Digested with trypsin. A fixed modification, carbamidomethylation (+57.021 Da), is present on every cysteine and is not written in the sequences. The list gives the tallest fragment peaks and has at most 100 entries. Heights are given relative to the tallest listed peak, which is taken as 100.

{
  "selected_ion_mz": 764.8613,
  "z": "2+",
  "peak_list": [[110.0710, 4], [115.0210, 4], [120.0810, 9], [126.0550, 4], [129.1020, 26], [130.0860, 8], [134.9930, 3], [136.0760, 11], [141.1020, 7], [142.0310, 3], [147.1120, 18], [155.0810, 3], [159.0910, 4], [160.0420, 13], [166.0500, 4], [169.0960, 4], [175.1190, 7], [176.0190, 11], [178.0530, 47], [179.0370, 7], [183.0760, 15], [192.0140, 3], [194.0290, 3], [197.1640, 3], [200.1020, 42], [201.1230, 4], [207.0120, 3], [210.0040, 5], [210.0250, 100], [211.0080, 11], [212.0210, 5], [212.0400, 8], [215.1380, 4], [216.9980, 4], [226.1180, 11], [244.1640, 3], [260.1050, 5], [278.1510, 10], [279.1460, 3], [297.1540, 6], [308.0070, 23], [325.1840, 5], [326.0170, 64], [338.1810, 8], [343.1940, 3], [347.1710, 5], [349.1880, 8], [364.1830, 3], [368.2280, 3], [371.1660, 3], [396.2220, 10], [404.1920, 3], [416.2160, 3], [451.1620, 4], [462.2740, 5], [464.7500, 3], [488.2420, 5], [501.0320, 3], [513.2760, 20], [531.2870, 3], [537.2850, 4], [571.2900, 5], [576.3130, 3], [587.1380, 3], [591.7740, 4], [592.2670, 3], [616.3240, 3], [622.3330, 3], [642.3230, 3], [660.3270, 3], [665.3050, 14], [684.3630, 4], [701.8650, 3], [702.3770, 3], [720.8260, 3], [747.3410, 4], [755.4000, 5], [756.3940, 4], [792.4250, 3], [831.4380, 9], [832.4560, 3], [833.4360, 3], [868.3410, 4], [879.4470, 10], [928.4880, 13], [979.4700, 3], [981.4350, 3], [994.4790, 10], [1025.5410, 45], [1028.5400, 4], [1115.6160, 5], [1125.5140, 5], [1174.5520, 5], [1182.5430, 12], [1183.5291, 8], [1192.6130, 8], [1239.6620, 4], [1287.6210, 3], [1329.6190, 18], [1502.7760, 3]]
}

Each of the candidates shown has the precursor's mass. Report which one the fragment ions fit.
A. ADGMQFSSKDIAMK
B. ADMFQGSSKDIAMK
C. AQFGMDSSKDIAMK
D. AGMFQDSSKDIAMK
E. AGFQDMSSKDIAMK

C: AQFGMDSSKDIAMK. b and y ion matches: 6 for A, 6 for B, 15 for C, 8 for D and 8 for E.

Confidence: 99%
Peak assignments: {"b2": 200.1020, "y1-H2O": 129.1020, "y12": 1329.6190, "y1": 147.1120, "b2-NH3": 183.0760, "y12^2+": 665.3050, "y11": 1182.5430, "y9": 994.4790, "y2": 278.1510, "y8": 879.4470, "imm F": 120.0810, "y3": 349.1880, "y1-NH3": 130.0860, "y4": 462.2740, "y10": 1125.5140, "b3": 347.1710, "y11^2+": 591.7740, "internal-FGMD": 451.1620, "y7": 792.4250, "y13-NH3^2+": 720.8260, "b4": 404.1920}